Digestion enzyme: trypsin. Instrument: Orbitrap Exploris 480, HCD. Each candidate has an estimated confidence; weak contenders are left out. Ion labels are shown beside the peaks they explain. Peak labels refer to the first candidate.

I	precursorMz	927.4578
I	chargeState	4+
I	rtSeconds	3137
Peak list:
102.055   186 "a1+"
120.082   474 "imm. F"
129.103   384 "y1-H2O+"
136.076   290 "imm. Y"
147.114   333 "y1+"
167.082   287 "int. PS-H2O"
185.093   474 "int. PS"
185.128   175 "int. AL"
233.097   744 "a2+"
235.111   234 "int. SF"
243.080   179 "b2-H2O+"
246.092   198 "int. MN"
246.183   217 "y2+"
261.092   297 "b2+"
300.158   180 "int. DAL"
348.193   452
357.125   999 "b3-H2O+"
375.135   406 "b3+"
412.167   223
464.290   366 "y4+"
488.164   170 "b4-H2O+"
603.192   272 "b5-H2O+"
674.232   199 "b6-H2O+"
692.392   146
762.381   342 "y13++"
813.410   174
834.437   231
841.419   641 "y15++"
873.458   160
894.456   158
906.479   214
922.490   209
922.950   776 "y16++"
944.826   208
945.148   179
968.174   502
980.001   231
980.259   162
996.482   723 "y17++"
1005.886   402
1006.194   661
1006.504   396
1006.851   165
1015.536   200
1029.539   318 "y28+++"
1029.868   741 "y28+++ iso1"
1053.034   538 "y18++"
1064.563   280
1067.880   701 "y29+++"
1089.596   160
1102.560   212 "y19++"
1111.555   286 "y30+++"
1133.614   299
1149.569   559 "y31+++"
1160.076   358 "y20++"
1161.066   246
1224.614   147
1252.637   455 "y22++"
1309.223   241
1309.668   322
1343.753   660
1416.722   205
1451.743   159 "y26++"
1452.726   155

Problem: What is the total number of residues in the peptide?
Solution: The peptide has 33 residues.

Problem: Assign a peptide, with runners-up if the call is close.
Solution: EMNMDALADVLGKDVLFYGTPSFRNDDLDFAVK [99%]